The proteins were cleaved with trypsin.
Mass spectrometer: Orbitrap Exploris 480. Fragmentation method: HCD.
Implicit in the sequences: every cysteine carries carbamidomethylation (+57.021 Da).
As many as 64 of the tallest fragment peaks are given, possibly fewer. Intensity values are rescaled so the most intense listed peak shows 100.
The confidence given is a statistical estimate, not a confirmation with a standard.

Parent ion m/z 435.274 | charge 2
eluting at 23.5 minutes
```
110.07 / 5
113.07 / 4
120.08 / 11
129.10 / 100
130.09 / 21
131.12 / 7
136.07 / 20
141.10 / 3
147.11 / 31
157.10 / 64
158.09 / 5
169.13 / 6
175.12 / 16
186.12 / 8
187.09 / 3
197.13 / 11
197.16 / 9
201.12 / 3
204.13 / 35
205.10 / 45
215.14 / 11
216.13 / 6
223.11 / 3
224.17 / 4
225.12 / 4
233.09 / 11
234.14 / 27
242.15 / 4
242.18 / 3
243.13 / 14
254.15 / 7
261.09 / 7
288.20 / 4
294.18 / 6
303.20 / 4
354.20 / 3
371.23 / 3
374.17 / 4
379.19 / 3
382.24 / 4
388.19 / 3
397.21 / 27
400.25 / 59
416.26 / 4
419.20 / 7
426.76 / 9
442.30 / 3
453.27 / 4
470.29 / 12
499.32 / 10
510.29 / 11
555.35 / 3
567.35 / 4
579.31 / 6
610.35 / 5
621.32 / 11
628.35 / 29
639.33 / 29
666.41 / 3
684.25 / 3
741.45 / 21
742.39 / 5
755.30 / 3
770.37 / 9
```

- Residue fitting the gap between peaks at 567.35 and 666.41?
  Delta = 99.06; match: valine (V) (residue mass 99.07).

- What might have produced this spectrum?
  KLEVPVGK
Confidence: high

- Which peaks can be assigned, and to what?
  y1-H2O	129.10
y1-NH3	130.09
y1	147.11
y2-H2O	186.12
y2	204.13
b2-H2O	224.17
b2	242.18
int(PVG)	254.15
y3	303.20
b3-NH3	354.20
b3	371.23
y4-H2O	382.24
y4	400.25
p-NH3 2+	426.76
a4	442.30
b4-NH3	453.27
b4	470.29
y5	499.32
b5	567.35
y6-H2O	610.35
b6	666.41
y7	741.45
Probable second peptide in the scan: TMEIYSK (2+, m/z 436.21): b2 233.09, y2 234.14, y3 397.21, y4 510.29, y5 639.33, y6 770.37